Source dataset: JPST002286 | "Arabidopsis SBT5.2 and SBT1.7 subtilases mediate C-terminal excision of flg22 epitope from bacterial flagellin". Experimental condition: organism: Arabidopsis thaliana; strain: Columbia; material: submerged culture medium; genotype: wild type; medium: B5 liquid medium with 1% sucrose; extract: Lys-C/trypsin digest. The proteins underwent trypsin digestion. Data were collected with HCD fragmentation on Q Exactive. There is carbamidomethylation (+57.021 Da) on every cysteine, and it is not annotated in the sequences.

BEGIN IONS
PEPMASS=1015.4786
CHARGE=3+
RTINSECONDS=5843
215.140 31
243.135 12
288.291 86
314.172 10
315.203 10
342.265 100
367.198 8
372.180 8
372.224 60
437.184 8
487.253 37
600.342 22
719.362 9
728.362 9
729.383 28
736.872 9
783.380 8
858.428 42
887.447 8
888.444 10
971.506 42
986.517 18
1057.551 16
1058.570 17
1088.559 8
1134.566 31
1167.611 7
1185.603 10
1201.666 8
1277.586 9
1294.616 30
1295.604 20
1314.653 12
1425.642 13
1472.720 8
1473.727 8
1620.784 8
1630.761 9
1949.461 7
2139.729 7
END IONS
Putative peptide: EIAAFFAHVAQETGFMCYIEEIDGPAK (confidence 0.99)
Elemental formula: C138H202N32O42S2
Mass error: +1.4 ppm
Matched intensity: 63%
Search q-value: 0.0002
Measured neutral mass: 3043.414 Da
Stretches of unproven order: E1-I2, A4-H8, T13-G14, P25-K27
What each peak is: 315.203 y3, 372.224 y4, 487.253 y5, 600.342 y6, 729.383 y7, 858.428 y8, 971.506 y9, 1134.566 y10, 1294.616 y11, 1425.642 y12, 243.135 b2, 314.172 b3, 887.447 b8, 986.517 b9, 1057.551 b10, 1185.603 b11, 1314.653 b12, 1472.720 b14, 736.872 b14²⁺, 1277.586 y11-NH3, 367.198 b4-H2O, 1167.611 b11-H2O, 728.362 b14-NH3²⁺, 215.140 a2, 372.180 IEE internal, 437.184 CYI internal, 1473.727 b14 isotope